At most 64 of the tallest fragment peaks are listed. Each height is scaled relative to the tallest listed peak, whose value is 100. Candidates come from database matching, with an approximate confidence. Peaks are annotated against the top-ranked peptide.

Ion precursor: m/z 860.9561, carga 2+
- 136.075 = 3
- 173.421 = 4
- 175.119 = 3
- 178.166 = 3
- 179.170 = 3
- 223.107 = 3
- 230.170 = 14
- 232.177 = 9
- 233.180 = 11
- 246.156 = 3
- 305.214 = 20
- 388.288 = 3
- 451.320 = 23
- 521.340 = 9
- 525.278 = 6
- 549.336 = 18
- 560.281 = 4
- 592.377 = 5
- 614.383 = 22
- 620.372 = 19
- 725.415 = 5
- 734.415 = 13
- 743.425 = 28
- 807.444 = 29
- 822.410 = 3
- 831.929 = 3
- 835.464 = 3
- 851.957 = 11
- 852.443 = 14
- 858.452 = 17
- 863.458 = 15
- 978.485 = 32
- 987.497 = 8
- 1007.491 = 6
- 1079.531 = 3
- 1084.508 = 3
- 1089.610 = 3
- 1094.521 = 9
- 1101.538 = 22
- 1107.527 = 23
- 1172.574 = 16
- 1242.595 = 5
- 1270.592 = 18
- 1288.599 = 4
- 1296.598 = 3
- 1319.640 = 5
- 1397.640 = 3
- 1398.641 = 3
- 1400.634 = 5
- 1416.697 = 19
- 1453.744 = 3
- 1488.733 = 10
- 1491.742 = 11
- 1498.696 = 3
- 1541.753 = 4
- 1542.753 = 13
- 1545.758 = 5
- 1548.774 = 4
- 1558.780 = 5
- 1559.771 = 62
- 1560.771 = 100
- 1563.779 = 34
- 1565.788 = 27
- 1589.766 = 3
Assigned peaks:
ion	m/z
b6	978.49
y3	743.43
b7	1107.53
y1	451.32
y6	1101.54
y2	614.38
cleaved tag	305.21
b3	620.37
b8	1270.59
b2	549.34
y4	858.45
y7	1172.57
b5	863.46
prec-NH3++	852.44
b4	734.42
prec-H2O++	851.96
a2	521.34
y5	987.50
y3-H2O	725.42
y8	1319.64
a8	1242.60
a3	592.38
y6-NH3	1084.51
a7	1079.53
a5	835.46
immonium Y	136.08
Assignment: (tmtpro)-PFANEDEYK(tmtpro) 99%
PTMs: a TMTpro tag on the N-terminus and a TMTpro tag on K9
Calculated mass: 1719.8965 Da
Explained intensity: 45%
Backbone bonds with an ion: 8 of 8
Protein match: Peroxisomal carnitine O-octanoyltransferase (Crot, Q9DC50)
Protein positions: 41-49
Protein's organism: Mus musculus
Neutral mass: 1719.898 Da

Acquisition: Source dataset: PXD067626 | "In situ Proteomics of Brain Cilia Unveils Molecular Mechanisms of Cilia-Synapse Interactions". This one is from Mus musculus. Sample conditions: extract: streptavidin-enriched biotinylated proteins; fraction: fraction 4. The digest was prepared with trypsin. Fragmentation = HCD.